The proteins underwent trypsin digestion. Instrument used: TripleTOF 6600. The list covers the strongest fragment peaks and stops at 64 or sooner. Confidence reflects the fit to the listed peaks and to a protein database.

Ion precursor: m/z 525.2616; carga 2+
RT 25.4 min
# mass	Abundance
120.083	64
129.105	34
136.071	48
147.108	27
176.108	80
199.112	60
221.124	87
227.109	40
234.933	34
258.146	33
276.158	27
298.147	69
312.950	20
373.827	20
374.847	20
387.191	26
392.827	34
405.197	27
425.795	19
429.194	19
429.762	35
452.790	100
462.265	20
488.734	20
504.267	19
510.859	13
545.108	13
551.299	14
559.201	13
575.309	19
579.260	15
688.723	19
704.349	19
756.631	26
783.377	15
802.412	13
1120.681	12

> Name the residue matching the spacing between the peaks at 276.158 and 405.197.
A residue mass of 129.043, that of glutamate (E), matches the observed gap of 129.039.

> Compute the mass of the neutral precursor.
1048.509 Da, the result of (m/z minus 1.00728) times 2.

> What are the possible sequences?
#1 FTPEAVEEK (99%)

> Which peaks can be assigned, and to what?
120.083 [imm F], 221.124 [a2], 258.146 [y2-H2O], 276.158 [y2], 387.191 [y3-H2O], 405.197 [y3], 504.267 [y4], 575.309 [y5], 704.349 [y6], 783.377 [y7-H2O]